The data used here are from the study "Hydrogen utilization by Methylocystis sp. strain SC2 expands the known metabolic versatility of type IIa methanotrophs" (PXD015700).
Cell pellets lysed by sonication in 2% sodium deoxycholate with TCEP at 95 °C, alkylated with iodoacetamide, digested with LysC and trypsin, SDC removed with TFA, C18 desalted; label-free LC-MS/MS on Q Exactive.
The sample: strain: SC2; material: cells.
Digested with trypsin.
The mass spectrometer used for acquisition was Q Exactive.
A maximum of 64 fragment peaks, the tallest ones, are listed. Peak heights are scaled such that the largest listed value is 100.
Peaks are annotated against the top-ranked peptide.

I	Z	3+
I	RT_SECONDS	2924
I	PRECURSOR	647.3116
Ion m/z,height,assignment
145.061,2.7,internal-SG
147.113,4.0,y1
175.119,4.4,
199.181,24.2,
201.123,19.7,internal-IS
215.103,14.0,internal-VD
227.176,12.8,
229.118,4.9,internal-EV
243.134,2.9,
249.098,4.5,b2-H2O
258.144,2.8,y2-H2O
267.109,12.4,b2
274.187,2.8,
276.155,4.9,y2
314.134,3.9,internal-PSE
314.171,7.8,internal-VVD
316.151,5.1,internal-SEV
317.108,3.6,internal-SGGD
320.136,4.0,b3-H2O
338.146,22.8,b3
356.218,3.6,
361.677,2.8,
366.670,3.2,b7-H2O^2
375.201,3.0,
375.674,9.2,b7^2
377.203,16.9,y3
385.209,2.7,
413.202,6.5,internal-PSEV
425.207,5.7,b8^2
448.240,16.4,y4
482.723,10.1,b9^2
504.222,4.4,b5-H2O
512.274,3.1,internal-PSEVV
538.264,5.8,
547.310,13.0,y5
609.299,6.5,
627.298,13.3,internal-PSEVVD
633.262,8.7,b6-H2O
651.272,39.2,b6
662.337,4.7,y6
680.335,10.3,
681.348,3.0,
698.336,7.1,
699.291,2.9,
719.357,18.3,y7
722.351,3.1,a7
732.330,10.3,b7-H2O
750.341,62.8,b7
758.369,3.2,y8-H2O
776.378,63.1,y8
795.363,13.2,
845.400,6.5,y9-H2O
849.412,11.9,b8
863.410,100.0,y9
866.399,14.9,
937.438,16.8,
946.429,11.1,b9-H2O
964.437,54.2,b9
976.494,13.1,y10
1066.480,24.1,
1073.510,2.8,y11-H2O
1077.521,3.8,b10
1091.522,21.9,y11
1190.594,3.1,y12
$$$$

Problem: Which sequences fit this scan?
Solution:
  EHAPSEVVDISGGDVATEK	99%
Probably mixed in: LLEAADAAYAER, 2+, precursor 646.83. Ions: y1 175.12, b2 227.18, b3 356.22, y3 375.20, y4 538.26, y5 609.30, y6 680.34, y7 795.36, y8 866.40, y9 937.44, y10 1066.48